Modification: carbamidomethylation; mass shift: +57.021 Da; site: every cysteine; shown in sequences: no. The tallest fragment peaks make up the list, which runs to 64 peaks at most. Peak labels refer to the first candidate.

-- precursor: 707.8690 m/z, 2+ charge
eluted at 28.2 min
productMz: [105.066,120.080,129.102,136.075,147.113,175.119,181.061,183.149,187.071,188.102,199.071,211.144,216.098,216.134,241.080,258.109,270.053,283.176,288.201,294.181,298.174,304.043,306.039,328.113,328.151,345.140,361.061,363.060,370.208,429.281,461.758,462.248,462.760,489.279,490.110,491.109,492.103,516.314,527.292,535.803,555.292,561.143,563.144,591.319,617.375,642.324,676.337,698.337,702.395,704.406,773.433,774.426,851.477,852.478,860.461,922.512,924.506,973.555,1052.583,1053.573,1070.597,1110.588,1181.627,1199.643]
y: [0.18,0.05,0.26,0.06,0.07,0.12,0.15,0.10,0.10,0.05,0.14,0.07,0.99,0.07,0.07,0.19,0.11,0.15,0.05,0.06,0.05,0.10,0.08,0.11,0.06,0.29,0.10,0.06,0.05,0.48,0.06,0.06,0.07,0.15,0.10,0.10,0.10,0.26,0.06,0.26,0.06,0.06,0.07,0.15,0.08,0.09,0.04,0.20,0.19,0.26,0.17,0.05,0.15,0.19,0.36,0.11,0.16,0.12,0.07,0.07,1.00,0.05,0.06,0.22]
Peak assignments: 147.113 [y(1)], 429.281 [y(4)], 516.314 [y(5)], 702.395 [y(6)], 773.433 [y(7)], 860.461 [y(8)], 973.555 [y(9)], 1070.597 [y(10)], 535.803 [y(10) 2+], 1199.643 [y(11)], 216.098 [b(2)], 345.140 [b(3)], 129.102 [y(1)-H2O], 1052.583 [y(10)-H2O], 1053.573 [y(10)-NH3], 527.292 [y(10)-NH3 2+], 1181.627 [y(11)-H2O], 591.319 [y(11)-H2O 2+], 199.071 [b(2)-NH3], 328.113 [b(3)-NH3], 188.102 [a(2)], 183.149 [PL-CO internal], 211.144 [PL internal], 258.109 [QE internal], 283.176 [PGK internal], 298.174 [PLS internal], 370.208 [SPGK internal], 555.292 [PLSAW internal], 642.324 [PLSAWS internal]
Putative IDs:
1) SQEPLSAWSPGKK	0.99
Molecular formula: C63H99N17O20
Monoisotopic mass: 1413.7252 Da
Precursor mass error: -1.3 ppm
Share of listed intensity explained: 64%
Backbone bonds with an ion: 9 of 12
Neutral mass: 1413.723 Da
Residues the ladder does not order: S1-Q2, P10-K12

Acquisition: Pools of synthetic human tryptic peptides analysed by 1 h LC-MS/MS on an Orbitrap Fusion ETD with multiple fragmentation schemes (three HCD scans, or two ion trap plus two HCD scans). The sample: run type: standard. The technique used to fragment the peptides was HCD. Sample: chemically synthesised peptides.